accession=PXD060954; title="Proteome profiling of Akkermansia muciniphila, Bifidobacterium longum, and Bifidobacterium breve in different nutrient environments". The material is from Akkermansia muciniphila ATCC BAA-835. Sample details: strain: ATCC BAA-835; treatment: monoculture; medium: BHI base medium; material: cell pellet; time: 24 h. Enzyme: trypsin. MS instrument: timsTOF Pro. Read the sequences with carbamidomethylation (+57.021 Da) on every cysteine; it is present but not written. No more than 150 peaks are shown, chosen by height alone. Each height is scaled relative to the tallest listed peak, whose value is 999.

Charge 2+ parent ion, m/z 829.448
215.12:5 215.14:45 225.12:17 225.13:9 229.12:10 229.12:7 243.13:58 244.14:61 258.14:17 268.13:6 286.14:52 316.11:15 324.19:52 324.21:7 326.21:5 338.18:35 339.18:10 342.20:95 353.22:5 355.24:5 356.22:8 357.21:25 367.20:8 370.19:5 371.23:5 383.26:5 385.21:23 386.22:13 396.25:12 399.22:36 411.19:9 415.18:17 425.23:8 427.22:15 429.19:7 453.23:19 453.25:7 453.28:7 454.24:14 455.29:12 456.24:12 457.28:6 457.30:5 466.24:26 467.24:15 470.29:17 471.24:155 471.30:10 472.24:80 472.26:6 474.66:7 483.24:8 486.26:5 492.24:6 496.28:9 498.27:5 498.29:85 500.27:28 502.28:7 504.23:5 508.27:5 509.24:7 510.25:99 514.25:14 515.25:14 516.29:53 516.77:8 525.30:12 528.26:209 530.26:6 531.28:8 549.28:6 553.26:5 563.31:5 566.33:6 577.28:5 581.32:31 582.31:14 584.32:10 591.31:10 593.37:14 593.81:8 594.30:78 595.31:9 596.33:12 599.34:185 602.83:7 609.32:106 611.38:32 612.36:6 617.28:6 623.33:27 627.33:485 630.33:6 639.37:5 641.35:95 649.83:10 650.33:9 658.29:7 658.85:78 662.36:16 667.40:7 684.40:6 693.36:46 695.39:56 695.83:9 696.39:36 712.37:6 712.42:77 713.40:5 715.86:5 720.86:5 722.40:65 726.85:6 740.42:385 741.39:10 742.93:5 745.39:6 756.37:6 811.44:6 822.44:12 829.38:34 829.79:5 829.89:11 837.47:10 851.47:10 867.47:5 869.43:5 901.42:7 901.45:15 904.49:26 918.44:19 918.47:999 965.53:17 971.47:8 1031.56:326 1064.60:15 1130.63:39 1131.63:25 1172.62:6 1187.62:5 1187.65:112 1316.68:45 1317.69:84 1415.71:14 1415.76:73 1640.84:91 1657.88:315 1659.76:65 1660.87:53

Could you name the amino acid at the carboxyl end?
R, that is, arginine.

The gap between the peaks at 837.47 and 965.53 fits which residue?
A difference of 128.06 is observed; it matches glutamine (Q), residue mass 128.06.

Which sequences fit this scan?
ELVEGVLPQVQQYR, 99%

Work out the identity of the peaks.
215.14: a2, 225.13: b2-H2O, 229.12: internal VE, 243.13: b2, 286.14: internal VEG, 324.19: b3-H2O, 338.18: y2, 342.20: b3, 385.21: internal VEGV, 399.22: internal LVEG, 453.23: b4-H2O, 466.24: y3, 467.24: y3 13C, 471.24: b4, 472.24: b4 13C, 500.27: a5, 510.25: b5-H2O, 516.29: y8++, 528.26: b5, 577.28: y4-NH3, 594.30: y4, 599.34: a6, 609.32: b6-H2O, 627.33: b6, 649.83: y11-H2O++, 650.33: y11-H2O++ 13C, 658.85: y11++, 693.36: y5, 712.42: a7, 722.40: b7-H2O, 740.42: b7, 837.47: b8, 901.45: y7-NH3, 918.47: y7, 965.53: b9, 1031.56: y8, 1064.60: b10, 1130.63: y9, 1131.63: y9 13C, 1187.65: y10, 1316.68: y11, 1415.76: y12, 1657.88: p
Another precursor seems to contribute: GIGEVNSVEIIYNPR [z=2] - 456.24: b5, 549.28: y4, 662.36: y5, 904.49: y7